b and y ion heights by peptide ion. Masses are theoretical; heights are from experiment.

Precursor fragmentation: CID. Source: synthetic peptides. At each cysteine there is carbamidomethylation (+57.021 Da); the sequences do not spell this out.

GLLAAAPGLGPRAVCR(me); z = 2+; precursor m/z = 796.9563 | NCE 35
284.197	14	b3
349.165	4	y2
355.234	12	b4
426.271	22	b5
448.234	5	y3
471.769	7	y8^2+
497.308	19	b6
500.279	5	y9^2+
519.271	26	y4
537.825	15	b12^2+
548.806	64	y10^2+
573.343	3	b13^2+
584.324	42	y11^2+
594.361	6	b7
619.843	22	y12^2+
622.877	8	b14^2+
651.382	8	b8
655.362	71	y13^2+
675.372	14	y5
702.893	8	b15^2+
711.904	25	y14^2+
764.466	100	b9
768.446	88	y15^2+
772.425	7	y6
821.488	2	b10
829.446	30	y7
918.541	2	b11
942.530	4	y8
999.552	3	y9
1074.642	13	b12
1096.604	40	y10
1145.679	4	b13
1167.641	7	y11
1238.679	6	y12
1244.747	15	b14
1404.778	46	b15
1422.800	27	y14

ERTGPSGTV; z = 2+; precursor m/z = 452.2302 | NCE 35
219.134	12	y2
276.155	15	y3
286.151	17	b2
314.656	5	b6^2+
363.187	5	y4
387.199	5	b3
393.691	85	b8^2+
444.220	100	b4
460.240	5	y5
517.262	2	y6
618.309	41	y7
628.305	20	b6
685.326	12	b7
786.374	37	b8

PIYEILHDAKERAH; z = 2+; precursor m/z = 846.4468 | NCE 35
374.207	14	b3
383.215	8	y3
413.712	4	y7^2+
491.256	4	b8^2+
503.250	35	b4
512.258	20	y4
526.774	8	b9^2+
538.783	10	y9^2+
590.822	6	b10^2+
595.325	8	y10^2+
616.334	31	b5
640.353	12	y5
655.343	2	b11^2+
659.847	12	y11^2+
711.390	63	y6
729.418	41	b6
733.394	37	b12^2+
741.378	51	y12^2+
768.912	100	b13^2+
797.920	39	y13^2+
826.417	86	y7
866.477	27	b7
963.476	80	y8
981.504	41	b8
1052.541	12	b9
1076.560	55	y9
1180.636	14	b10
1189.644	12	y10
1309.679	4	b11
1318.686	10	y11
1481.750	8	y12
1536.817	31	b13